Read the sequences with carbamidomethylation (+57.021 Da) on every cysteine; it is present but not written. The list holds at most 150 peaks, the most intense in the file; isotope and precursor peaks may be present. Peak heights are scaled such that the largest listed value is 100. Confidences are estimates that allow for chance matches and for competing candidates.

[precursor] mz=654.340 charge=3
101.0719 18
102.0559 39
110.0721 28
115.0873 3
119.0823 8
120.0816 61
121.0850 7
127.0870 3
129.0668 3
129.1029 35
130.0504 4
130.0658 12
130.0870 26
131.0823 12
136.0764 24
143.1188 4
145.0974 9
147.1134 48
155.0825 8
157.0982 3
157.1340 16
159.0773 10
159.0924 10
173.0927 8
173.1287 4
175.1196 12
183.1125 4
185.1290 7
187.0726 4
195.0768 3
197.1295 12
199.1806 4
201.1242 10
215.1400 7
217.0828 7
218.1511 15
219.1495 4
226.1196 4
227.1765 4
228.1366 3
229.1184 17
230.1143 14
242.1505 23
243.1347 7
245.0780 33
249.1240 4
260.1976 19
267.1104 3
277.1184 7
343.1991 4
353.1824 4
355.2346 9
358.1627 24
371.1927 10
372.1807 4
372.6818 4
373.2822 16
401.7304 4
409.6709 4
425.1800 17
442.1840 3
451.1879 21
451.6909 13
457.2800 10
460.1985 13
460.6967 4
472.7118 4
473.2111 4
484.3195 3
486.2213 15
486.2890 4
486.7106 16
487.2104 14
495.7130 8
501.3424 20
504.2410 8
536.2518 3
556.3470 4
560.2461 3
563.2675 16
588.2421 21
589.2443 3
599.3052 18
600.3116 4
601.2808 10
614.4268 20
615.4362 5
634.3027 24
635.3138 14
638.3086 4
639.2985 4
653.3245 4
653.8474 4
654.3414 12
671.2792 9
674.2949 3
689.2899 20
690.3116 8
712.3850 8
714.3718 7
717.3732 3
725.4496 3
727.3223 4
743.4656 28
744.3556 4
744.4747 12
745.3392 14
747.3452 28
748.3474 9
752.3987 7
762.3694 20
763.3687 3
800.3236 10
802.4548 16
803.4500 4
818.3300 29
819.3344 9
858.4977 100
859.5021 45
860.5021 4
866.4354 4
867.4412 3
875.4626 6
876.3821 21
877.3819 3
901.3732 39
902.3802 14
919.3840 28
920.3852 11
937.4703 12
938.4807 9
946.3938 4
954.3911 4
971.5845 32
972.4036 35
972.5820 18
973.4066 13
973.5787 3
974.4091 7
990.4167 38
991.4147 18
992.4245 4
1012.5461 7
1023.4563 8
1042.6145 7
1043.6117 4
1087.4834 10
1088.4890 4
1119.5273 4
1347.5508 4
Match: SAQ[Deamidated]HYTETALDEIKLLK
P(correct): 0.90
Other possibilities: nothing close
Mods: deamidation on Q3; Molecular formula: C87H141N21O30; Monoisotopic mass: 1960.0153 Da; Intensity explained: 38%; Source protein: SRSF protein kinase 2 (SRPK2, P78362); Position in protein: 114-130; Neutral mass: 1959.998 Da; Order taken from the database: S1-A2, Q3-H4, L10-E12, I13-K14
Interpreted peaks: 147.1134 -> y1, 901.3732 -> b8-H2O, 102.0559 -> imm E, 990.4167 -> b9, 972.4036 -> b9-H2O, 129.1029 -> y1-H2O, 818.3300 -> b7, 110.0721 -> imm H, 919.3840 -> b8, 130.0870 -> y1-NH3, 358.1627 -> int. LDE, 136.0764 -> imm Y, 451.1879 -> b8-H2O++, 588.2421 -> b5, 689.2899 -> b6, 260.1976 -> y2, 991.4147 -> b9 13C, 425.1800 -> b4, 373.2822 -> y3, 486.7106 -> b9-H2O++, 902.3802 -> b8-H2O 13C, 487.2104 -> b9-H2O++ 13C, 451.6909 -> b8-H2O++ 13C, 460.1985 -> b8++, 973.4066 -> b9-H2O 13C, 131.0823 -> a2, 920.3852 -> b8 13C, 159.0773 -> b2, 800.3236 -> b7-H2O, 819.3344 -> b7 13C, 671.2792 -> b6-H2O, 495.7130 -> b9++, 974.4091 -> b9-H2O 13C2, 460.6967 -> b8++ 13C, 409.6709 -> b7++, 992.4245 -> b9 13C2, 560.2461 -> a5, 674.2949 -> b12++, 589.2443 -> b5 13C

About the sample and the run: Sample organism: Homo sapiens. Sample details: material: cell line; strain: TYKNU. The proteins were cleaved with trypsin. Peptides were fragmented with HCD.